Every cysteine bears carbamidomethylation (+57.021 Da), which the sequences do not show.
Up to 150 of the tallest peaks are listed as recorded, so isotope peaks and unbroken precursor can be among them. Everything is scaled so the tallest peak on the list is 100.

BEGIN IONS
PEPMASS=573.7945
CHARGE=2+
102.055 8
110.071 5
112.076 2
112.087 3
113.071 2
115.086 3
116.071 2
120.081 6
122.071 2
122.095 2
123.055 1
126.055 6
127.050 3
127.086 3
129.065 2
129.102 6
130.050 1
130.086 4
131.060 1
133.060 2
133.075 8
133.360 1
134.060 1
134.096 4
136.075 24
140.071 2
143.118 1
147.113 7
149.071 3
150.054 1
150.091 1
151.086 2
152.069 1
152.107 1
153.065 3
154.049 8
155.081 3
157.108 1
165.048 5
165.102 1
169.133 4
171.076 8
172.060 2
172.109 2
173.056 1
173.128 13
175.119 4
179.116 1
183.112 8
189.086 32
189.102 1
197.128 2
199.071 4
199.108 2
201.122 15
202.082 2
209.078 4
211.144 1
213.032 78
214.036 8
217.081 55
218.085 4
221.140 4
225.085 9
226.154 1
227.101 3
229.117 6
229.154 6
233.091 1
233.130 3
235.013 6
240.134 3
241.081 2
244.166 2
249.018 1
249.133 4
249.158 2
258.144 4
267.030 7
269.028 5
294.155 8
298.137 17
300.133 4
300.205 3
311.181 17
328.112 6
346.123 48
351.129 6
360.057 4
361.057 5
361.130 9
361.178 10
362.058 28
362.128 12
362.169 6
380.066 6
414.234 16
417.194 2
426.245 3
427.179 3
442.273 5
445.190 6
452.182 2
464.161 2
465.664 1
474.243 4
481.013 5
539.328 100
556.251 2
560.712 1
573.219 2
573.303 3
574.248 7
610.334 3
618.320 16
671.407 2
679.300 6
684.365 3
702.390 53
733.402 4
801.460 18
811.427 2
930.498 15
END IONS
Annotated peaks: 229.154 is y2 +PL; 442.273 is y4 +GR; 539.328 is y5 +P; 702.390 is y6 +Y; 801.460 is y7 +V; 930.498 is y8 +E; 217.081 is b2 +SE; 346.123 is b3 +E; 445.190 is b4 +V; 211.144 is y2-H2O; 199.071 is b2-H2O; 328.112 is b3-H2O; 427.179 is b4-H2O; 189.086 is a2; 417.194 is a4; 127.086 is internal PG-CO; 155.081 is internal PG; 201.122 is internal EV-CO; 229.117 is internal EV; 311.181 is internal PGR; 474.243 is internal YPGR; 102.055 is imm. E; 112.087 is imm. R-NH3; 136.075 is imm. Y; 218.085 is b2 isotope
Proposed sequence: SEEVYPGRPL (0.99)
PTMs: none
Molecular formula: C51H79N13O17
Monoisotopic mass: 1145.5717 Da
Precursor error: +2.4 ppm
Matched intensity: 47%
Cleavages seen: 6 of 9
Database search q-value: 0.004
Protein match: Pyruvate kinase (DASC09_000290, A0AAV5QDD5)
Residues: 75-84
Observed mass: 1145.574 Da
Cleavage: one end was not made by the enzyme
Order not shown by the fragments: S1-E2, G7-R8, P9-L10

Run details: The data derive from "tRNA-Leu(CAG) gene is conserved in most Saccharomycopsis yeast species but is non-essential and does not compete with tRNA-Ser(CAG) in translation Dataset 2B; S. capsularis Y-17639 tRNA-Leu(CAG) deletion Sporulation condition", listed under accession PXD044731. Organism of origin: Saccharomycopsis capsularis. Conditions of this sample: strain: NRRL Y-17639; genotype: tRNA-Leu(CAG) deletion; material: cells; treatment: sporulation condition; medium: YM agar; time: 24 days at 25 °C. Enzyme: trypsin. Instrument | Q Exactive. The software merged each recognised isotope cluster into one peak at charge 1.